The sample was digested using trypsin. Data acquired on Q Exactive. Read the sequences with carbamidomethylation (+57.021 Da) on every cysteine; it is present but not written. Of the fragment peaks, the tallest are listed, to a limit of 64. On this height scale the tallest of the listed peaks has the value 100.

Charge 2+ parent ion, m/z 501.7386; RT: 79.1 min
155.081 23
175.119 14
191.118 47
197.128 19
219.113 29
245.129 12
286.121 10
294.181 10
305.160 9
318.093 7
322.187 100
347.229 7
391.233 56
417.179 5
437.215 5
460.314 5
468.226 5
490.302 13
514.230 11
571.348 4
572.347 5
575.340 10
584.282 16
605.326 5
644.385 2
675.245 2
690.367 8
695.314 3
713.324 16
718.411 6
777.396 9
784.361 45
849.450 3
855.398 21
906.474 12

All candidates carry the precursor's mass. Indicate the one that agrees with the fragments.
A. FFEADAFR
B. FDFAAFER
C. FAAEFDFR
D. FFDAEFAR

Select C (FAAEFDFR).

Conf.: 99%
Peak annotations: {"y1+": 175.119, "y2+": 322.187, "y3+": 437.215, "y4+": 584.282, "y5+": 713.324, "y6+": 784.361, "y7+": 855.398, "b2+": 219.113, "y2-NH3+": 305.160, "y5-H2O+": 695.314, "a2+": 191.118}